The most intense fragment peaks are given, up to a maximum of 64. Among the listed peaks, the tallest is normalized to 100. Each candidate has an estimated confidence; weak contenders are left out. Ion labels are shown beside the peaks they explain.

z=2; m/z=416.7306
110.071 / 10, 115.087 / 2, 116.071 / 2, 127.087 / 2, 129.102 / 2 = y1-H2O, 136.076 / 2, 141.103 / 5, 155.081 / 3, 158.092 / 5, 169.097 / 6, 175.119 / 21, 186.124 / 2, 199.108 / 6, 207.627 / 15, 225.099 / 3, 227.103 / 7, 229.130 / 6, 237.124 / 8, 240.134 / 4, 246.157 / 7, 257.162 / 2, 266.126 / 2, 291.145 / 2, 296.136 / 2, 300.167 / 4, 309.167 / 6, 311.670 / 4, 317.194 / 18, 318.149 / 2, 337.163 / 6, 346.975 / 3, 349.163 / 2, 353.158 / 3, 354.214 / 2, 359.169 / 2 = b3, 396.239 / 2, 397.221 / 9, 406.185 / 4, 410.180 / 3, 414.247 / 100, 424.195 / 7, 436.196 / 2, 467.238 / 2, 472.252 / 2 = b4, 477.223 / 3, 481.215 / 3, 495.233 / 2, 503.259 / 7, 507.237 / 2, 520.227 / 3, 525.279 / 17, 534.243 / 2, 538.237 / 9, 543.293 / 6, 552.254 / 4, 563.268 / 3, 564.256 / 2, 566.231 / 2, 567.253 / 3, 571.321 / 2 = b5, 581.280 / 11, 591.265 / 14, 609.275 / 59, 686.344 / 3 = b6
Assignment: SRDIVDK (prob. 85%)
PTMs: none | Molecular formula: C34H61N11O13 | Theoretical neutral mass: 831.4450 Da | Precursor error: +1.9 ppm | Bond coverage: 4 of 6 | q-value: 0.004 | Protein's organism: Mycobacterium tuberculosis | Order not shown by the fragments: S1-D3
Further peaks fit a co-eluting peptide: AGAHSAGGPEPAAR (3+, m/z 416.87): y1 175.119, y2 246.157, y3 317.194, b4 337.163, y4 414.247, b5 424.195, b6 495.233, y5 543.293, b7 552.254, b8 609.275

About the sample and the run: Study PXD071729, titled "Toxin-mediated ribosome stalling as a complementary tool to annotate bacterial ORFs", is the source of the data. This one is from Mycobacterium tuberculosis H37Rv. The proteins had been digested by trypsin. Recorded on Orbitrap Eclipse.